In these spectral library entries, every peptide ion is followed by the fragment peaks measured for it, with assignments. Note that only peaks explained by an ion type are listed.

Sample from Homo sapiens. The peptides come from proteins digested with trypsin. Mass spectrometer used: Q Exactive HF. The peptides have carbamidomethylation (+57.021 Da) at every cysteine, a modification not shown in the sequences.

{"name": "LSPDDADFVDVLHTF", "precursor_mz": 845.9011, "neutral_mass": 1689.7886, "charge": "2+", "ions": [[173.128, 27, "a2"], [201.123, 29, "b2"], [267.135, 21, "y2"], [300.118, 12, "int(SPD)"], [328.115, 100, "int(PDD)"], [362.171, 11, "int(DFV)"], [386.183, 63, "y3-H2O"], [399.153, 33, "int(PDDA)"], [404.191, 70, "y3"], [499.272, 21, "y4-H2O"], [514.181, 68, "int(PDDAD)"], [517.274, 19, "y4"], [616.348, 16, "y5"], [661.242, 21, "int(PDDADF)"], [713.361, 15, "y6-H2O"], [731.374, 24, "y6"], [812.438, 19, "y7-H2O"], [830.456, 22, "y7"], [959.491, 13, "y8-H2O"], [977.510, 18, "y8"], [1074.521, 11, "y9-H2O"], [1393.603, 14, "y12"], [1394.609, 15, "y12 isotope"]]}
Assignment confidence: confident

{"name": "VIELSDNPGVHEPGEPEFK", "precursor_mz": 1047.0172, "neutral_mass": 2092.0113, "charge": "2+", "ions": [[147.113, 13, "y1"], [185.164, 53, "a2"], [213.161, 48, "b2"], [215.138, 8, "int(IE-CO)"], [227.101, 15, "int(EP)"], [243.132, 12, "int(IE)"], [267.110, 6, "int(HE)"], [294.181, 41, "y2"], [342.204, 48, "b3"], [374.174, 10, "int(PEF)"], [455.291, 8, "b4"], [520.271, 66, "y4"], [661.817, 13, "y12++"], [706.349, 6, "y6"], [771.383, 6, "b7"], [785.371, 9, "y7-H2O"], [803.392, 100, "y7"], [914.411, 11, "y8-H2O"], [932.424, 17, "y8"], [1069.479, 22, "y9"], [1161.606, 8, "b11"], [1290.639, 13, "b12"], [1322.626, 35, "y12"], [1436.684, 6, "y13"], [1638.727, 7, "y15"]]}
Assignment confidence: confident